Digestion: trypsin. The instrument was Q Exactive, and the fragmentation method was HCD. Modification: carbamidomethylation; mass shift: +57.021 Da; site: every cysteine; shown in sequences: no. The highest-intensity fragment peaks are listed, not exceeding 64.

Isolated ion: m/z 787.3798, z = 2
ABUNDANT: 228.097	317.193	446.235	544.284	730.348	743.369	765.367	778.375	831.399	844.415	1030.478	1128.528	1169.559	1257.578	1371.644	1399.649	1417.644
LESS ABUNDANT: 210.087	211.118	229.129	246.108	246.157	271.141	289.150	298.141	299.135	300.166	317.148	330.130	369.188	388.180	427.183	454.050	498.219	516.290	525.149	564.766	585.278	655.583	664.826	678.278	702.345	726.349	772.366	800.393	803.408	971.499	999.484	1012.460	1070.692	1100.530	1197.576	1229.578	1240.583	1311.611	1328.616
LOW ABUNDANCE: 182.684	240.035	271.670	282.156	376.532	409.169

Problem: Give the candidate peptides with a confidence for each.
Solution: {"ASSAARGETPAEEAAR": "near certain, 99%"}

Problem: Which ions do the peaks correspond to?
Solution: b3-H2O+ (228.10); y2-NH3+ (229.13); b3+ (246.11); y2+ (246.16); a4+ (289.15); internal PAE (298.14); b4-H2O+ (299.14); y3-NH3+ (300.17); b4+ (317.15); y3+ (317.19); internal AEE (330.13); b5+ (388.18); internal PAEE (427.18); y4+ (446.24); internal PAEEA (498.22); a6+ (516.29); b6+ (544.28); b12++ (564.77); y11-NH3++ (585.28); y13++ (664.83); y7-NH3+ (726.35); b8+ (730.35); y7+ (743.37); precursor-H2O++ (778.38); b9+ (831.40); y8+ (844.42); b11+ (999.48); y10-H2O+ (1012.46); y10+ (1030.48); a12+ (1100.53); b12+ (1128.53); y11-NH3+ (1169.56); a13+ (1229.58); y12-NH3+ (1240.58); b13+ (1257.58); y13-NH3+ (1311.61); b14+ (1328.62); a15+ (1371.64); b15+ (1399.65)

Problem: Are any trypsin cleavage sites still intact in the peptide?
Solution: 1, namely after R6.

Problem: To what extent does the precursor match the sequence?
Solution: The m/z calculates to 787.3819, so the error is -2.6 ppm.